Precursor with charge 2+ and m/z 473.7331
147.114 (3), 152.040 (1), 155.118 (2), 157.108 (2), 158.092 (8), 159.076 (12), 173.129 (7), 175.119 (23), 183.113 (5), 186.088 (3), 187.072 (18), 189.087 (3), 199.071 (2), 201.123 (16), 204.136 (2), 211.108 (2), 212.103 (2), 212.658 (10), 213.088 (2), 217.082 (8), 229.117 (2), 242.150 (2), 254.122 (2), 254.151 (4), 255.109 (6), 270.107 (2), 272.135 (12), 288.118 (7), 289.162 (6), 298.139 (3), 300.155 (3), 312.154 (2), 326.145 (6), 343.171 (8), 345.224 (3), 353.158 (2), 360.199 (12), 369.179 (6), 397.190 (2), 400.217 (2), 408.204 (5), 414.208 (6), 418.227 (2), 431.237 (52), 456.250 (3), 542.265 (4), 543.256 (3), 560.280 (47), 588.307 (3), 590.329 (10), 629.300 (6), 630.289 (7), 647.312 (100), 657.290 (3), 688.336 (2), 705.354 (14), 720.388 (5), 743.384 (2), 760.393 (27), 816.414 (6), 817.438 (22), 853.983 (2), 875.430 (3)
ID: ADLSEAANR
Probability correct: 99%
Mods: none; Chemical formula: C37H63N13O16; Mass error: +0.1 ppm; Explained intensity: 76%; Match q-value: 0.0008; Protein match: Vimentin (VIM, P08670); Organism: Homo sapiens; Observed mass: 945.452 Da; Specificity: one end was not made by the enzyme; Stretches of unproven order: none
Ion assignments: 647.312 (y6); 431.237 (y4); 560.280 (y5); 760.393 (y7); 175.119 (y1); 187.072 (b2); 201.123 (internal LS); 159.076 (a2); 272.135 (y2-NH3); 360.199 (y3); 158.092 (y1-NH3); 343.171 (y3-NH3); 217.082 (internal SE); 288.118 (internal SEA); 173.129 (internal LS-CO); 630.289 (y6-NH3); 629.300 (y6-H2O); 414.208 (y4-NH3); 369.179 (b4-H2O); 289.162 (y2); 183.113 (internal LS-H2O); 542.265 (y5-H2O); 875.430 (y8); 543.256 (y5-NH3); 189.087 (internal SE-CO); 300.155 (b3); 186.088 (internal AN); 199.071 (internal SE-H2O); 270.107 (internal SEA-H2O); 229.117 (internal DL); 157.108 (y1-H2O)

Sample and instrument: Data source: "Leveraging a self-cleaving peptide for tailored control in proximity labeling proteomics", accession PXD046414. Material from Homo sapiens was analysed. The enzyme used for digestion was trypsin. The measurements were made on Q Exactive HF. Multiply charged fragments may be listed at their singly charged m/z, since the data were charge-deconvoluted.